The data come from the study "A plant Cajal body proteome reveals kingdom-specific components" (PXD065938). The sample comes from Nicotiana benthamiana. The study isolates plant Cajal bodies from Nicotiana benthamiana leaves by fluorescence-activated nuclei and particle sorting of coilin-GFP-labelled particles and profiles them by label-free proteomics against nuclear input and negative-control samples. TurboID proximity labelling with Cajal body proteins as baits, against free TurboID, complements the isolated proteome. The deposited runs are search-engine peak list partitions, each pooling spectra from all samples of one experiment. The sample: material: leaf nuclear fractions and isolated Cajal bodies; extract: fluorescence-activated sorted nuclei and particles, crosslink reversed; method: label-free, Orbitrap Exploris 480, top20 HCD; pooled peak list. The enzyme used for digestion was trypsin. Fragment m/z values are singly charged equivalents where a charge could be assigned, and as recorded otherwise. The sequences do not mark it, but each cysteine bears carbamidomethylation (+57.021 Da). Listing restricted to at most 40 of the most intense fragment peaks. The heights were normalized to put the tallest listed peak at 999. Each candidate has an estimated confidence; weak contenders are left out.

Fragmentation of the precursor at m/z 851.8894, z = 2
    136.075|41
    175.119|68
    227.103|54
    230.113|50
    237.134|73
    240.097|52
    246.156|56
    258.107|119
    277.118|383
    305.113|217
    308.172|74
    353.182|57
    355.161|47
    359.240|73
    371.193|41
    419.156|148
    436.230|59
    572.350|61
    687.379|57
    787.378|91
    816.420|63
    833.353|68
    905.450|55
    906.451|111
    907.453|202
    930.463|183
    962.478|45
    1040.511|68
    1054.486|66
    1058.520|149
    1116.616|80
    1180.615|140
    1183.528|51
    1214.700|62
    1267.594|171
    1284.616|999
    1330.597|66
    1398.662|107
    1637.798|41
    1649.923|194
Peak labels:
y11	1284.616
a2	277.118
b2	305.113
y8	930.463
y11-NH3	1267.594
y9	1058.520
b3	419.156
internal EQ	258.107
y12	1398.662
y3	359.240
y9-H2O	1040.511
y1	175.119
y7	816.420
y5	572.350
y6	687.379
y2	246.156
internal PE	227.103
internal EQ-H2O	240.097
internal EQ-CO	230.113
internal PEQ	355.161
imm Y	136.075
Putative IDs:
1) (+26)-DYNPEQNEDNVLAR (90%)
PTMs: an acetaldehyde adduct on the N-terminus
Precursor error: +2.8 ppm
Backbone bonds with an ion: 10 of 13
Neutral mass: 1701.764 Da
Order taken from the database: D1-Y2, P4-E5, N10-V11